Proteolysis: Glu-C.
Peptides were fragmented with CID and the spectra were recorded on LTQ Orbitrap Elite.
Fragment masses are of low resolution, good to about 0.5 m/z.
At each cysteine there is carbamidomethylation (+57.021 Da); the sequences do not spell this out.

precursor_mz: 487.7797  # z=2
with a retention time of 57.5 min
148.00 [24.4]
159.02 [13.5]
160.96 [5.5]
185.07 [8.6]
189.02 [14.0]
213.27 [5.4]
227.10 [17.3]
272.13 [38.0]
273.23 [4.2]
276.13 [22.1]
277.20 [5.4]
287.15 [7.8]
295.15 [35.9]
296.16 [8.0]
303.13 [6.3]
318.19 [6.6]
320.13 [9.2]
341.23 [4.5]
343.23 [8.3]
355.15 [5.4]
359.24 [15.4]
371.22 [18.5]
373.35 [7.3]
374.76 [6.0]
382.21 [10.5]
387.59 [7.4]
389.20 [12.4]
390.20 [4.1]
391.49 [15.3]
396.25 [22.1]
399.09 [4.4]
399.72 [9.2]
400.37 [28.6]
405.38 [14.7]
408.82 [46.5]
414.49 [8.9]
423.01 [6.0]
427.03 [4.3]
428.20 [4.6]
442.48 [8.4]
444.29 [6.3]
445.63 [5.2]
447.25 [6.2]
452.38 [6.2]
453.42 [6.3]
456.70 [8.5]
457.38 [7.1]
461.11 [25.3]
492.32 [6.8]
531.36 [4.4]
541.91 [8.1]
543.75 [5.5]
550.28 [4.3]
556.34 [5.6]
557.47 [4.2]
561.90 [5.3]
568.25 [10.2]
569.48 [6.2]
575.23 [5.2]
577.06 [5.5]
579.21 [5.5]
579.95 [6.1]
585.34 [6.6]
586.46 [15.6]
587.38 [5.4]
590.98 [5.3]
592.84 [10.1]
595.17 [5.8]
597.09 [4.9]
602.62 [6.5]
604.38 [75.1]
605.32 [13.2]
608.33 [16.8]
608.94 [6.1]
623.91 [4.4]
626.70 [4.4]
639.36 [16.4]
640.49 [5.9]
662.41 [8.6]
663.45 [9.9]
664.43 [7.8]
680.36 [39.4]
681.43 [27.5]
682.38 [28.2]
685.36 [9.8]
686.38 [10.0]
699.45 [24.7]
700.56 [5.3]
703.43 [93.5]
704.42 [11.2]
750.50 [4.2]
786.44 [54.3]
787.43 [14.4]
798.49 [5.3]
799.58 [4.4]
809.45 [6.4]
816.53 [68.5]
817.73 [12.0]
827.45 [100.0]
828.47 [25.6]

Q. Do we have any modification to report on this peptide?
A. No, none.

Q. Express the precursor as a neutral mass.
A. Subtract 1.00728 from the m/z and multiply the result by 2: 973.545 Da.

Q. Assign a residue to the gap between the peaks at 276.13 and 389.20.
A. A difference of 113.07 is observed; it matches leucine or isoleucine (L/I), residue mass 113.08.

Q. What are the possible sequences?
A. SAIVNTLKE (confident)

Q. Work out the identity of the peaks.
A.
m/z 148.00: y1
m/z 159.02: b2
m/z 272.13: b3
m/z 276.13: y2
m/z 343.23: a4 or y6-H2O²⁺
m/z 371.22: b4
m/z 389.20: y3
m/z 390.20: y3+i
m/z 408.82: y7²⁺
m/z 568.25: b6-H2O
m/z 604.38: y5
m/z 605.32: y5+i
m/z 682.38: b7-NH3
m/z 685.36: y6-H2O
m/z 686.38: y6-NH3
m/z 699.45: b7
m/z 700.56: b7+i
m/z 703.43: y6
m/z 704.42: y6+i
m/z 798.49: y7-H2O
m/z 809.45: b8-H2O
m/z 816.53: y7
m/z 827.45: b8
m/z 828.47: b8+i

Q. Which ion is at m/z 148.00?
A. What appears at m/z 148.00 is y1, namely the last residue (E), charge 1+.

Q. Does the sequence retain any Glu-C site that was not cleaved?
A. No missed sites.